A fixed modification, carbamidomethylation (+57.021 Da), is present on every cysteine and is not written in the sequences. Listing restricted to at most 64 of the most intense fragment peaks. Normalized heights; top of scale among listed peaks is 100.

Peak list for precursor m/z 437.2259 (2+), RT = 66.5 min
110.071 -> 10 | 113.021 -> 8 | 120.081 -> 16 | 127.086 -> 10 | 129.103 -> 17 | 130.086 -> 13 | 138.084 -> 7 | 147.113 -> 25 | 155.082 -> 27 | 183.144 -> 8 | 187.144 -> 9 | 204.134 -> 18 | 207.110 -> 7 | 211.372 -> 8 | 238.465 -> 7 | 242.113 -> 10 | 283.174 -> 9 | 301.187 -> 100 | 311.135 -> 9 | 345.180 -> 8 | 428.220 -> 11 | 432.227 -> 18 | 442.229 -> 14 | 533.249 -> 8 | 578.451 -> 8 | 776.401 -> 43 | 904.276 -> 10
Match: PGSSIMPGK
Probability: 99%
Competing matches: n/a
Mods: none
Elemental formula: C37H64N10O12S
Precursor error: -6.1 ppm
Matched intensity: 74%
Cleavages seen: 7 of 8
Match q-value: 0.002
Order not fixed by the main ion series: S4-I5
What each peak is: [(127.086, "a2"), (129.103, "y1-18"), (130.086, "y1-17"), (147.113, "y1"), (155.082, "b2"), (204.134, "y2"), (242.113, "b3"), (301.187, "y3"), (311.135, "b4-18"), (345.180, "GSSI internal"), (428.220, "prec-18^2"), (432.227, "y4"), (442.229, "b5"), (776.401, "y8")]

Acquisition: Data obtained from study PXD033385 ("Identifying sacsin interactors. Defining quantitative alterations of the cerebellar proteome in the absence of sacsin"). Species in the dataset: Homo sapiens and Mus musculus. The sample: strain: C57BL/6; material: cerebellum; genotype: wild type; extract: whole tissue lysate (8 M urea); method: Orbitrap Exploris 480. Proteolysis: trypsin. The peptide ions were fragmented by HCD.